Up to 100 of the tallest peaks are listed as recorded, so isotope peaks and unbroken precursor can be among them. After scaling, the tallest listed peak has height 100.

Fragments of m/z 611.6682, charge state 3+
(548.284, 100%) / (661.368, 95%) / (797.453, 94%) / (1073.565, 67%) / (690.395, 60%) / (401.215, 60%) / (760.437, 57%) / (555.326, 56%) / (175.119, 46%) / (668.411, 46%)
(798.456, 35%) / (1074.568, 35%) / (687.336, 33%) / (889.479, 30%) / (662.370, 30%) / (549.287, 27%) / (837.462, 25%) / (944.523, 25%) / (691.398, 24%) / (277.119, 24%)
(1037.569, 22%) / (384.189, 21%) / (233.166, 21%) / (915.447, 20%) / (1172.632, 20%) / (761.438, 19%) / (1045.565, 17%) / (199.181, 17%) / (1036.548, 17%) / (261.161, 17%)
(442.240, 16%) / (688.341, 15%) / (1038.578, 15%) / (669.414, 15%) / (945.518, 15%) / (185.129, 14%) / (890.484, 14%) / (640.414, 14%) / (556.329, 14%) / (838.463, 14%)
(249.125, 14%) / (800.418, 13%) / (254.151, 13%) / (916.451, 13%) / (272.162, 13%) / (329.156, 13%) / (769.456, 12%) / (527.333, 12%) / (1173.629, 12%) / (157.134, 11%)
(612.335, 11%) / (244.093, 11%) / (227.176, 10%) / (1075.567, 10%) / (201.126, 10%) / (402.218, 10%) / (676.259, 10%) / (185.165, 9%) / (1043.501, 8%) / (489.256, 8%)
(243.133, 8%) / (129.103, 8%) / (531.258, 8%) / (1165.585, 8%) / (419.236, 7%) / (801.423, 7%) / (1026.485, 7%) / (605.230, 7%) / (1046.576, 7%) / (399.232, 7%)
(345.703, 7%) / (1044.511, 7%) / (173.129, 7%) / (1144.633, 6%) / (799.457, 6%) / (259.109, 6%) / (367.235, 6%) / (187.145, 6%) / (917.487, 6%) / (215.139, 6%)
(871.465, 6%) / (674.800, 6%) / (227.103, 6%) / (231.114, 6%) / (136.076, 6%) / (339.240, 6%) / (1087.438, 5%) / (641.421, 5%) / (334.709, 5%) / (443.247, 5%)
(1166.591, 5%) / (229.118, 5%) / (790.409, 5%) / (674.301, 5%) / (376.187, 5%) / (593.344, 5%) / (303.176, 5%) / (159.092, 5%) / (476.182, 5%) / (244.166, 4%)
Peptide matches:
  RGDLIIEFEVIFPER (near certain)
Modified residues: none
Elemental formula: C85H133N21O24
Intensity explained: 72%
Bond coverage: 11 of 14
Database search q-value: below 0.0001
Precursor neutral mass: 1831.983 Da
Order not shown by the fragments: R1-D3, P13-E14
Fragment matches:
- y(1), 175.12
- int LI-CO, 199.18
- int DL-CO, 201.13
- int IE-CO, 215.14
- int PE, 227.10
- int LI, 227.18
- int DL, 229.12
- int IF-CO, 233.17
- int IE, 243.13
- int EF-CO, 249.13
- int EF-H2O, 259.11
- int IF, 261.16
- int EF, 277.12
- b(3), 329.16
- b(6)(2+), 334.71
- int FEV, 376.19
- y(3)-NH3, 384.19
- b(7)(2+), 399.23
- y(3), 401.22
- y(3) 13C, 402.22
- b(4), 442.24
- b(4) 13C, 443.25
- a(5), 527.33
- y(4)-NH3, 531.26
- y(4), 548.28
- y(4) 13C, 549.29
- b(5), 555.33
- b(5) 13C, 556.33
- a(6), 640.41
- a(6) 13C, 641.42
- y(5), 661.37
- y(5) 13C, 662.37
- b(6), 668.41
- b(6) 13C, 669.41
- y(6), 760.44
- y(6) 13C, 761.44
- a(7), 769.46
- b(7), 797.45
- b(7) 13C, 798.46
- b(7) 13C2, 799.46
- y(7)-H2O, 871.47
- y(7), 889.48
- y(7) 13C, 890.48
- b(8), 944.52
- b(8) 13C, 945.52
- y(8), 1036.55
- a(9), 1045.57
- a(9) 13C, 1046.58
- b(9), 1073.57
- b(9) 13C, 1074.57
- b(9) 13C2, 1075.57
- a(10), 1144.63
- y(9), 1165.59
- y(9) 13C, 1166.59
- b(10), 1172.63
- b(10) 13C, 1173.63

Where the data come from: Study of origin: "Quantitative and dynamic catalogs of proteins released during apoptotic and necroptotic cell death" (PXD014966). Organism: Homo sapiens. The proteins were cleaved with trypsin. The method of fragmentation was HCD.